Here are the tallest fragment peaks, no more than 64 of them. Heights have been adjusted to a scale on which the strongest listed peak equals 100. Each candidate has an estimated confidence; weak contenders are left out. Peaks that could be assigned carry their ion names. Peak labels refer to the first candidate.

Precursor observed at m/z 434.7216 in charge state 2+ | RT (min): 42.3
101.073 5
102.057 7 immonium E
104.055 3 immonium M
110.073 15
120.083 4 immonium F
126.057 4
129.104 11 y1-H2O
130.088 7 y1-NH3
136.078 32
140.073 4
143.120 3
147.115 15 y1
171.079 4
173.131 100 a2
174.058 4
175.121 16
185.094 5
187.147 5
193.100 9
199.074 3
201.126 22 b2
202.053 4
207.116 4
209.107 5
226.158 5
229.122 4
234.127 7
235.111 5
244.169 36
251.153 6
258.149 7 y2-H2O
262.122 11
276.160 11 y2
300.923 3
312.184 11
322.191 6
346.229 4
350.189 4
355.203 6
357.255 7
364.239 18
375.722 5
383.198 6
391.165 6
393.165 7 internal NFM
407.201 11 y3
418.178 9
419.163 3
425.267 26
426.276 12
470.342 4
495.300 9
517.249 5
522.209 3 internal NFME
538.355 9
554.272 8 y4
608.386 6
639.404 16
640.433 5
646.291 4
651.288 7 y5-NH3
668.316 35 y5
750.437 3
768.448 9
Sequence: SLNFMEK (near certain, 99%)
Mods: none
Explained intensity: 40%
Bond coverage: 5 of 6
Observed mass: 867.429 Da
Residues the ladder does not order: S1-L2
Another precursor seems to contribute: QSGYVETILHR/3 at m/z 434.90, with y1 = 175.121 | y2 = 312.184 | y3 = 425.267 | y4 = 538.355 | y5 = 639.404 | y6 = 768.448

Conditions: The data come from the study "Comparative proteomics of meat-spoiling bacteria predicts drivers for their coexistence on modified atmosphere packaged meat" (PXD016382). Sample details: material: bacterial cells; medium: meat simulation medium; time: exponential growth phase. The sample was digested using trypsin. The measurements used Q Exactive HF-X as the mass spectrometer and HCD for fragmentation.